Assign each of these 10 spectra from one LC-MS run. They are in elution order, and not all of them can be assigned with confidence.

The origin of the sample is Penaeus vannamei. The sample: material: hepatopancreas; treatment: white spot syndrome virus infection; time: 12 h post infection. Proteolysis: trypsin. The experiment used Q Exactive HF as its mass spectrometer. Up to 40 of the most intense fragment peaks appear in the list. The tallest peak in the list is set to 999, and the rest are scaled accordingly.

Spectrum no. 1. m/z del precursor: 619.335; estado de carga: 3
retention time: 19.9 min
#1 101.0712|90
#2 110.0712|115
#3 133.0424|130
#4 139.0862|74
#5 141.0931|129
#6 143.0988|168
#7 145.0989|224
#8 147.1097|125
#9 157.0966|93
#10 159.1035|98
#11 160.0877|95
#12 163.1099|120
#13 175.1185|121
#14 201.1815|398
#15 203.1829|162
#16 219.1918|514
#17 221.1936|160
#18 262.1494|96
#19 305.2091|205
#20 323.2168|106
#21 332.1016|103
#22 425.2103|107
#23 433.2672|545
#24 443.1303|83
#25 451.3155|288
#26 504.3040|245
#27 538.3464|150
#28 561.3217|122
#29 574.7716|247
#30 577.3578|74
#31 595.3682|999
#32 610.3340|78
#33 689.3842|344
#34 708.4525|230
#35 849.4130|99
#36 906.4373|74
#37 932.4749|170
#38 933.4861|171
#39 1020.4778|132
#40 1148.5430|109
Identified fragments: y1 at 451.3155, y2 at 538.3464, y3 at 595.3682, y4 at 708.4525, b1 at 433.2672, b2 at 504.3040, b3 at 561.3217, b4 at 689.3842, b5 at 849.4130, b6 at 906.4373, b7 at 1020.4778, b8 at 1148.5430, y3-H2O at 577.3578, C[Carbamidomethyl]GN internal at 332.1016, Imm-Q at 101.0712, Imm-C(cam) at 133.0424, intact tag at 305.2091
Interpretation: [iTRAQ8plex]-QAGQC[Carbamidomethyl]GNQIGSK[iTRAQ8plex]
Probability correct: 99%
Other possibilities: -
Intensity explained: 52%
Backbone bonds with an ion: 11 of 11
From protein: Tubulin beta chain (tub, A0A3S5HJG4)
Cleavage: one end was not made by the enzyme

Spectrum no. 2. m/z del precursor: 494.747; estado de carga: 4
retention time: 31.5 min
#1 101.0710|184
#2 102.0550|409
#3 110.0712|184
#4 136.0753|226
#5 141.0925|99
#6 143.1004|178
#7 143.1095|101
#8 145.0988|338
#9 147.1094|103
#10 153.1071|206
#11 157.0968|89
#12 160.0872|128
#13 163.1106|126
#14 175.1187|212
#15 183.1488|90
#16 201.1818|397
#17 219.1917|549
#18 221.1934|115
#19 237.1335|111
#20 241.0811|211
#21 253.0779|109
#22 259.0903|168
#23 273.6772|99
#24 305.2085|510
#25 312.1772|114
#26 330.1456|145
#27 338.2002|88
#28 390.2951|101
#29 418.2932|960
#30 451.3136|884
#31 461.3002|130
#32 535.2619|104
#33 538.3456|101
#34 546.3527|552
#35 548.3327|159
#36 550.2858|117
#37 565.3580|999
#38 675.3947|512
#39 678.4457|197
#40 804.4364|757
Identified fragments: y1 at 175.1187, y2 at 312.1772, y4 at 550.2858, y8 2+ at 535.2619, b2 at 237.1335, Imm-Q at 101.0710, Imm-E at 102.0550, Imm-H at 110.0712, Imm-Y at 136.0753
Interpretation: VHENLNSIIDYQTHHR
Probability correct: 55%
Other possibilities: none of these, probability 45%

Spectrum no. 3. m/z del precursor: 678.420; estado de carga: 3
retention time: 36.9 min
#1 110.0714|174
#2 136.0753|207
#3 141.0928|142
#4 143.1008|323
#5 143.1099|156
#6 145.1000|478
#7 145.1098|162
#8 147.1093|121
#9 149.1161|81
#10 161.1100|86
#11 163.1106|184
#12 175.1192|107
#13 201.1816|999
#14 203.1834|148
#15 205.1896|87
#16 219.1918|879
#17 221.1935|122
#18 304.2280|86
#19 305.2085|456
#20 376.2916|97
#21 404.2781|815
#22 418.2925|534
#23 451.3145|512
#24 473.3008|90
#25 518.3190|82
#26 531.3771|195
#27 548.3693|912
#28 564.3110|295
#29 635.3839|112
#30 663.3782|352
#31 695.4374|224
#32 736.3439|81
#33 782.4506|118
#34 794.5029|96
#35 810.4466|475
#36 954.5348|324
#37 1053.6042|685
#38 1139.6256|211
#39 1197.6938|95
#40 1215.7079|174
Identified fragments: y1 at 451.3145, y2 at 548.3693, b1 at 418.2925, b9 at 1215.7079, b9-H2O at 1197.6938, b12-H2O 2+ at 782.4506
Interpretation: [iTRAQ8plex]-LPVSNIAESLRPK[iTRAQ8plex] at M+1
Probability correct: 15%
Other possibilities: [iTRAQ8plex]-AAAIAYGLDK[iTRAQ8plex]K[iTRAQ8plex], probability 5%; [iTRAQ8plex]-AAAIAYGIDK[iTRAQ8plex]K[iTRAQ8plex], probability 5%; none of these, probability 75%

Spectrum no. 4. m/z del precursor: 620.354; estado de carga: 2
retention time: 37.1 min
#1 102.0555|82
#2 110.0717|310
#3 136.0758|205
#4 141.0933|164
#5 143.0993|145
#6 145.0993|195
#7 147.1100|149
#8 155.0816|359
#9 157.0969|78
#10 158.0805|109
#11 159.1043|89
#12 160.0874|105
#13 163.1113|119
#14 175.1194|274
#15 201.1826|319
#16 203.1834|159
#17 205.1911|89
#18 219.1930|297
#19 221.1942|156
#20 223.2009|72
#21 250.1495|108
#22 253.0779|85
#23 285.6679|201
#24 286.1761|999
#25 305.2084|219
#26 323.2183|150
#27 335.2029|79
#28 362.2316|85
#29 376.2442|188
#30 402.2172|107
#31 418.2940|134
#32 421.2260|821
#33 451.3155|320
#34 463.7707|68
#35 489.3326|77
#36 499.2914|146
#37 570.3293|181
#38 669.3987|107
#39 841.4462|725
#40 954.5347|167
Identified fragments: y3 at 286.1761, b1 at 362.2316, b2 at 499.2914, b3 at 570.3293, b4 at 669.3987, b6 at 841.4462, b6 2+ at 421.2260, b7 at 954.5347, PG internal at 155.0816, VG internal at 157.0969, Imm-H at 110.0717
Interpretation: [iTRAQ8plex]-GHAVGDIPGI
Probability correct: 99%
Other possibilities: -
Intensity explained: 47%
Backbone bonds with an ion: 6 of 9
From protein: Small ribosomal subunit protein uS12 (C7M84_022711, A0A3R7MJ77)
Cleavage: one end was not made by the enzyme

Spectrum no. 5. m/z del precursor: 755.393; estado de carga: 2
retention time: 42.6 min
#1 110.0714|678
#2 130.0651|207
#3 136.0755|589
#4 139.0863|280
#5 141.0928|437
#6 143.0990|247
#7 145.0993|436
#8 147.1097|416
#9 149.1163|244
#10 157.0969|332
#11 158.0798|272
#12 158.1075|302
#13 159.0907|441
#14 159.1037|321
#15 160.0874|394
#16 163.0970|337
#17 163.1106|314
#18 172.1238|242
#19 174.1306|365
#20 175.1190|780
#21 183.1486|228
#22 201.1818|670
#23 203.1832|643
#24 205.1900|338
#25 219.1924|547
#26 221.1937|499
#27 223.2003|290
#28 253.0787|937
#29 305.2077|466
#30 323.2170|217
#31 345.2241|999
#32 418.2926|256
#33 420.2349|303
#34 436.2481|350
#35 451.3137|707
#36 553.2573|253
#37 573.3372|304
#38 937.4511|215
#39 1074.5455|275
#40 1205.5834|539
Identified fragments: y1 at 175.1190, y3 at 345.2241, y5 at 573.3372, y10 at 1074.5455, b1 at 436.2481, b6 at 937.4511, b9-NH3 at 1205.5834
Interpretation: [iTRAQ8plex]-MSVEADIN[Deamidated]GLR
Probability correct: 40%
Other possibilities: none of these, probability 60%

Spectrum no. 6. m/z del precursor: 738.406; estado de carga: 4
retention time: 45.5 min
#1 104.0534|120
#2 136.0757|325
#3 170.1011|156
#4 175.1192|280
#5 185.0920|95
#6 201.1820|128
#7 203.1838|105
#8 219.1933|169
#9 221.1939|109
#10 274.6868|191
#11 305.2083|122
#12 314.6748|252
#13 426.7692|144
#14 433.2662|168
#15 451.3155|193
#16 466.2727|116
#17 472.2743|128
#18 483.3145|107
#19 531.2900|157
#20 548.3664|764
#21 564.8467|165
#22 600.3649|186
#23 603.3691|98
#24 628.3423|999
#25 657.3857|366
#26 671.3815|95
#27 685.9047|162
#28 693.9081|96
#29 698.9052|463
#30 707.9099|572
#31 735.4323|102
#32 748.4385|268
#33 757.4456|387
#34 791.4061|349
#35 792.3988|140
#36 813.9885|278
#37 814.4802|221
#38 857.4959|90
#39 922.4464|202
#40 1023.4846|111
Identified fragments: y1 at 175.1192, y5 at 531.2900, y6 at 628.3423, y6 2+ at 314.6748, y7 at 791.4061, y8 at 922.4464, y9 at 1023.4846, b3 2+ at 483.3145, Imm-M at 104.0534, Imm-Y at 136.0757
Interpretation: [iTRAQ8plex]-K[iTRAQ8plex]DLFAN[Deamidated]IVLSGGTTMYPGIADR at M+2
Probability correct: 70%
Other possibilities: [iTRAQ8plex]-K[iTRAQ8plex]DLFANIVLSGGTTMYPGIADR at M+3, probability 20%
The 1 Da shift has two readings: isotope or deamidation.

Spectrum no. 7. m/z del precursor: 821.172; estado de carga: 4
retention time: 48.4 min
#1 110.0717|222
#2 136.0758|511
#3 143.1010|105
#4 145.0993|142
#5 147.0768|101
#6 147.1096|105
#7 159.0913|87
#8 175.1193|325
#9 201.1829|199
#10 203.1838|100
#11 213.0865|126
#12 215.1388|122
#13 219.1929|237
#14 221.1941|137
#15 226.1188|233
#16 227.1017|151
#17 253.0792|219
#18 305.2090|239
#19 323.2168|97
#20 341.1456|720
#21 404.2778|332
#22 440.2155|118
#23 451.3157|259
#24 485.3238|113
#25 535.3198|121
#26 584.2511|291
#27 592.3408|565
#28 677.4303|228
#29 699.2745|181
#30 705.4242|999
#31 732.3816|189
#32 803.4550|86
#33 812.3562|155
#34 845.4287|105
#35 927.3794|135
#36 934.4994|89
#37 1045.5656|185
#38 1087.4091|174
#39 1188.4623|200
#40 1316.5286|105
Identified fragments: b10 2+ at 732.3816, b12 2+ at 845.4287, Imm-H at 110.0717, Imm-Y at 136.0758, Imm-W at 159.0913
Interpretation: [iTRAQ8plex]-GPWIHPEIDNPEYTPDPEIYK[iTRAQ8plex]Y
Probability correct: 30%
Other possibilities: none of these, probability 70%

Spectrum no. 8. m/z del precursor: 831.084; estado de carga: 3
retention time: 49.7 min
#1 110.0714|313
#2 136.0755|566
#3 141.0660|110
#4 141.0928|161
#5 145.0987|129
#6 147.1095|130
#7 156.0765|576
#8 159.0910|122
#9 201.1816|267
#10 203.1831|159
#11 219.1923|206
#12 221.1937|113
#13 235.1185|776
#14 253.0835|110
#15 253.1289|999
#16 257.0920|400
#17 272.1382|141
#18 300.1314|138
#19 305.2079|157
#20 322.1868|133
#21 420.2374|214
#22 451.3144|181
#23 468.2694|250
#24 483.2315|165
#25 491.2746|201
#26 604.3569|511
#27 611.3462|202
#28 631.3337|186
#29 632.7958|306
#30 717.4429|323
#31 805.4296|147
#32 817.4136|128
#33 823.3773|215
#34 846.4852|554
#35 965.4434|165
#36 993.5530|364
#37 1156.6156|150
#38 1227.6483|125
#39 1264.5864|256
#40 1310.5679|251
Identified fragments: y1 at 451.3144, y2 at 611.3462, y4 at 805.4296, y5 2+ at 483.2315, y7 at 1264.5864, y7 2+ at 632.7958, y10 2+ at 823.3773, b1 at 420.2374, b2 at 491.2746, b3 at 604.3569, b4 at 717.4429, b5 at 846.4852, b6 at 993.5530, b7 at 1156.6156, b8 at 1227.6483, P[Oxidation]W-CO internal at 272.1382, P[Oxidation]W internal at 300.1314, Imm-H at 110.0714, Imm-Y at 136.0755, Imm-W at 159.0910
Interpretation: [iTRAQ8plex]-DALIEFYAP[Oxidation]WC[Carbamidomethyl]GHC[Carbamidomethyl]K[iTRAQ8plex]
Probability correct: 45%
Other possibilities: [iTRAQ8plex]-DALIEFYAPW[Oxidation]C[Carbamidomethyl]GHC[Carbamidomethyl]K[iTRAQ8plex], probability 30%; none of these, probability 25%
Localization is not certain.

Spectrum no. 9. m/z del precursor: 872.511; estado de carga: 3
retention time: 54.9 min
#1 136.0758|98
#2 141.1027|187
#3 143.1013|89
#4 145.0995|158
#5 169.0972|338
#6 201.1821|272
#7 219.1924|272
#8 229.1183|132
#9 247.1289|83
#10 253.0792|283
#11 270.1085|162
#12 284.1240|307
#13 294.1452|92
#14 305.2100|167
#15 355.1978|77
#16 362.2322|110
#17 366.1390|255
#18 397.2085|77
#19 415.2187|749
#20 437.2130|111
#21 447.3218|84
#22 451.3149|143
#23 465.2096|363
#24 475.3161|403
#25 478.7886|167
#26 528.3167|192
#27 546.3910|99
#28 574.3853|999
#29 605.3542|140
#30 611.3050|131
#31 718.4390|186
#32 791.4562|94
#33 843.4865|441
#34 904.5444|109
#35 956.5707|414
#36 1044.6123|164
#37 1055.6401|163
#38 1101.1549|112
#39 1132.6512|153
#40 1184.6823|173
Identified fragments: y2 at 247.1289, y4 at 415.2187, y8 at 1132.6512, b1 at 362.2322, b2 at 475.3161, b3 at 574.3853, b6 at 843.4865, b7 at 956.5707, b8 at 1055.6401, b9 at 1184.6823, b15 2+ at 1044.6123, b16 2+ at 1101.1549, y2-H2O at 229.1183, y4-H2O at 397.2085, a2 at 447.3218, a3 at 546.3910, PA-CO internal at 141.1027, PA internal at 169.0972, PGD internal at 270.1085, PAD internal at 284.1240, GDK[iTRAQ8plex] internal at 605.3542, PGDIVE internal at 611.3050, GDK[iTRAQ8plex]I internal at 718.4390, intact tag at 305.2100
Interpretation: [iTRAQ8plex]-GIVPGDIVEISVGDK[iTRAQ8plex]IPADL
Probability correct: 99%
Other possibilities: -
Intensity explained: 68%
Backbone bonds with an ion: 11 of 19
Cleavage: one end was not made by the enzyme

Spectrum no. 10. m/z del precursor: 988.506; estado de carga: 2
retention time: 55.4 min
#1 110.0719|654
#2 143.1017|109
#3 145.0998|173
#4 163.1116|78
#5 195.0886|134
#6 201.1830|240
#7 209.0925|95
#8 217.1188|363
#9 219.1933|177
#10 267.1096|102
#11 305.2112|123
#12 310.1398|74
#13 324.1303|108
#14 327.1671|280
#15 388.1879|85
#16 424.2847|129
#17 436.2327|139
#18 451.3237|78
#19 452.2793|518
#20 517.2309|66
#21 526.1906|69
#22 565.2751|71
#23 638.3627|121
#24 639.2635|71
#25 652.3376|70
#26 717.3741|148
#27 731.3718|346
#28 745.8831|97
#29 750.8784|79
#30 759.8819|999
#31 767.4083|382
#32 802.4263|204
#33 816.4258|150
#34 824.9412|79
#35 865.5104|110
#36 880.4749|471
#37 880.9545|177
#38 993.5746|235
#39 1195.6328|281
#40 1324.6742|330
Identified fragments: y2 at 217.1188, y6 at 652.3376, b1 at 452.2793, b2 at 638.3627, b3 at 767.4083, b5 at 993.5746, b7 at 1195.6328, b8 at 1324.6742, b9 2+ at 731.3718, b10 2+ at 759.8819, b11 2+ at 816.4258, y3-H2O at 327.1671, b10-H2O 2+ at 750.8784, a1 at 424.2847, HG internal at 195.0886, EH internal at 267.1096, EHG internal at 324.1303, HGIQ internal at 436.2327, Imm-H at 110.0719, intact tag at 305.2112
Interpretation: [iTRAQ8plex]-FWEIISDEHGIQPT
Probability correct: 99%
Other possibilities: -
Intensity explained: 67%
Backbone bonds with an ion: 10 of 13
Cleavage: one end was not made by the enzyme